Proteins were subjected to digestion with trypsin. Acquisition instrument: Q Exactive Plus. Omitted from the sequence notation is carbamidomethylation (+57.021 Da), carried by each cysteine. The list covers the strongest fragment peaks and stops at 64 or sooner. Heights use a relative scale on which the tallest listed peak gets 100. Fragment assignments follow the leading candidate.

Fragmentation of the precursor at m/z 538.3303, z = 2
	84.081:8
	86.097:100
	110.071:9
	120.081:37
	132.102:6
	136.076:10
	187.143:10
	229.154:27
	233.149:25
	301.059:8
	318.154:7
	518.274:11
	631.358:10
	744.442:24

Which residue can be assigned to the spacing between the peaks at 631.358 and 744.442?
The match is leucine or isoleucine (L/I): gap 113.084, residue mass 113.084.

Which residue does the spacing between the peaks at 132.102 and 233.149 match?
Delta = 101.047; match: threonine (T) (residue mass 101.048).

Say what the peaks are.
ion	m/z
y1	132.102
y2	233.149
b4	518.274
b5	631.358
b6	744.442
immonium L/I	86.097
immonium F	120.081

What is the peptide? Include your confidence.
1. WLFALLVTL [0.99]

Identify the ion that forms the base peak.
The identity of the m/z 86.097 peak is immonium L/I: the immonium ion of leucine or isoleucine.